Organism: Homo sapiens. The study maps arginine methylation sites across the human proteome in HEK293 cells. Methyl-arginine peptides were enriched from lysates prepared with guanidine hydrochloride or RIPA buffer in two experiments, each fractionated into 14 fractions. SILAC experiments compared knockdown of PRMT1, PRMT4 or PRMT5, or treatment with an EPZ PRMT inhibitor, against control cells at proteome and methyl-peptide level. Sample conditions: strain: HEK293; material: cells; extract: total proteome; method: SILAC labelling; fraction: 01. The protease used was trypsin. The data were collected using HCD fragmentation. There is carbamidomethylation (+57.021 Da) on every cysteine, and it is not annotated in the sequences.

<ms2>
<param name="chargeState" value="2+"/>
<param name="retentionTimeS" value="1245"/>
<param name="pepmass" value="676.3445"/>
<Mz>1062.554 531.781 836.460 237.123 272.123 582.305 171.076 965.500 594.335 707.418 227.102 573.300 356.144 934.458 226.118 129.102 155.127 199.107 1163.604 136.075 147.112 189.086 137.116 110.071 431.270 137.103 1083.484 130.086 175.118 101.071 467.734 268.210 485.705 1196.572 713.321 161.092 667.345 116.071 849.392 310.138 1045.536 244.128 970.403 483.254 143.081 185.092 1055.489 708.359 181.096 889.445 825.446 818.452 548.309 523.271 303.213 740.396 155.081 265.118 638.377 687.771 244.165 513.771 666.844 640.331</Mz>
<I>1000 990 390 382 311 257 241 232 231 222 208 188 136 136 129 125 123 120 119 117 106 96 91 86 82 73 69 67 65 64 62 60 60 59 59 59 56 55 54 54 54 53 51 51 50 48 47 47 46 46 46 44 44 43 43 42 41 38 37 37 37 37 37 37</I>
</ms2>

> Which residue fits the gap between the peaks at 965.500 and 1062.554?
Observed difference: 97.054. Matching residue: proline (P). Residue mass: 97.053.

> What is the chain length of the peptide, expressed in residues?
11 amino acid residues.

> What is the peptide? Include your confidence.
STTPEELYQRK (confident, 99%)

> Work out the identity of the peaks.
imm. Q at 101.071 | y1-H2O at 129.102 | y1-NH3 at 130.086 | imm. Y at 136.075 | y1 at 147.112 | a2 at 161.092 | b2-H2O at 171.076 | int. TP-H2O at 181.096 | b2 at 189.086 | int. TP at 199.107 | int. PE at 227.102 | b3-H2O at 272.123 | y2 at 303.213 | int. PEE at 356.144 | y3 at 431.270 | y7 2+ at 483.254 | y8-NH3 2+ at 523.271 | y8 2+ at 531.781 | y9-H2O 2+ at 573.300 | y9 2+ at 582.305 | y4 at 594.335 | precursor-H2O 2+ at 667.345 | y5 at 707.418 | y6-H2O at 818.452 | y6 at 836.460 | y7 at 965.500 | y8-NH3 at 1045.536 | y8 at 1062.554 | y9 at 1163.604

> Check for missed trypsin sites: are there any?
Number missed: 1, directly after R10.

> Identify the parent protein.
NBAS subunit of NRZ tethering complex (NBAS, A2RRP1), residues 523 to 533.

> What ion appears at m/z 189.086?
m/z 189.086 is identified as b2, representing the first 2 residues (ST), charge 1+.

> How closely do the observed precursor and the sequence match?
We calculate m/z 676.3462, so the error is -2.6 ppm.